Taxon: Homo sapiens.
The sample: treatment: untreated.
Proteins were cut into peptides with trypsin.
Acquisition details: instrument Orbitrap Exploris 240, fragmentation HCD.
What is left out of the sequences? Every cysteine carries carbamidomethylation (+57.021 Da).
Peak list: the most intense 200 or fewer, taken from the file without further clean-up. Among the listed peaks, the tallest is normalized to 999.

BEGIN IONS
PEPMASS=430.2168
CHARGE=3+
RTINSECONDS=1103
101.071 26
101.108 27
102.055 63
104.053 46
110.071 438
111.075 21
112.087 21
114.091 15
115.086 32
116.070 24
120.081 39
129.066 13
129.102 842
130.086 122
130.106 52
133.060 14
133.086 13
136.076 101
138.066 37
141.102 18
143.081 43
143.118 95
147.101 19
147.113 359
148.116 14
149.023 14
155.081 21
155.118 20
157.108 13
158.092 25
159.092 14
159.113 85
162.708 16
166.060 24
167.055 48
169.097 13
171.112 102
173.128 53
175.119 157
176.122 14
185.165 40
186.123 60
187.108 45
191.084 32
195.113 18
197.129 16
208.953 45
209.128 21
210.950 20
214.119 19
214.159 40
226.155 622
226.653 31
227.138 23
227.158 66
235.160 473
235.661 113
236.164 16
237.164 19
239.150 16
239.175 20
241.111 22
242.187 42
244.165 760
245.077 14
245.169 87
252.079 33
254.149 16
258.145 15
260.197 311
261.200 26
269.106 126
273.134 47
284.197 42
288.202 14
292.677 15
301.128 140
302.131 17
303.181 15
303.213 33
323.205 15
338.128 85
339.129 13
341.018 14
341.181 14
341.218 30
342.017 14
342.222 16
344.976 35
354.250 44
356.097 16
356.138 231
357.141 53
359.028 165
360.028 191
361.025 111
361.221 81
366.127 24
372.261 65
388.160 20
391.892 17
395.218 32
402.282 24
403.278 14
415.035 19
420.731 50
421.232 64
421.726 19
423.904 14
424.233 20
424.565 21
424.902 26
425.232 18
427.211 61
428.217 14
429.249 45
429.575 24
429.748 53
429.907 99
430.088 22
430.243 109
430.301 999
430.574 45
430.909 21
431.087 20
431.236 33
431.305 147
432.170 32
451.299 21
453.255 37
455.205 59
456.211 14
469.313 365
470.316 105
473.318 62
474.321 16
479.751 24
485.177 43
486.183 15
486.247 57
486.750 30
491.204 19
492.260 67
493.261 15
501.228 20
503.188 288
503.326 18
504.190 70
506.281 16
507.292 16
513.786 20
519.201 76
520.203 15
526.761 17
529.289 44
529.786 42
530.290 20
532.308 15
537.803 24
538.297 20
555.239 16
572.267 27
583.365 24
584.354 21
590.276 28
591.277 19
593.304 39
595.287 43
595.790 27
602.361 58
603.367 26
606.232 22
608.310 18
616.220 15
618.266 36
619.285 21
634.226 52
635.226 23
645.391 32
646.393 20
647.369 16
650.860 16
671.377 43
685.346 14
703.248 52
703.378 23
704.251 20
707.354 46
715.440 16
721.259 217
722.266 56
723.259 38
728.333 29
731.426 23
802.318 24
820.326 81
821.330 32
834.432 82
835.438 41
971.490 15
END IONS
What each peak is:
101.11: imm K
104.05: imm M
110.07: imm H
111.08: imm H isotope
129.10: y1-H2O
130.09: y1-NH3
130.11: y1-H2O isotope
136.08: imm Y
147.11: y1
148.12: y1 isotope
159.11: a2
169.10: b2-H2O
187.11: b2
226.16: y2-H2O
227.14: y2-NH3
227.16: y2-H2O isotope
235.16: y4 2+
235.66: y4 2+ isotope
236.16: y4 2+ 2nd isotope
244.17: y2
245.17: y2 isotope
292.68: y5 2+
323.21: int. PKP
338.13: int. SMH-H2O
339.13: int. SMH-H2O isotope
341.18: int. DPK
354.25: y3-H2O
356.14: int. SMH
357.14: int. SMH isotope
366.13: int. YSD
372.26: y3
388.16: int. HYS
427.21: a4
428.22: a4 isotope
432.17: int. MHY
451.30: y4-H2O
455.21: b4
456.21: b4 isotope
469.31: y4
470.32: y4 isotope
486.25: y8 2+
486.75: y8 2+ isotope
503.19: int. HYSD
504.19: int. HYSD isotope
519.20: int. SMHY
520.20: int. SMHY isotope
590.28: a5
591.28: a5 isotope
595.29: y10 2+
595.79: y10 2+ isotope
618.27: b5
671.38: y6
802.32: b7-H2O
820.33: b7
821.33: b7 isotope
834.43: y7
835.44: y7 isotope
971.49: y8
Candidate sequences:
- VSMHYSDPKPK (prob. 99%)
Formula: C57H89N15O17S; Explained intensity: 50%; Cleavages seen: 10 of 10; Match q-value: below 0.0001; Source protein: RNA-binding protein 10 (RBM10, P98175); Location: 202-212; Taxon: Homo sapiens; Observed mass: 1287.629 Da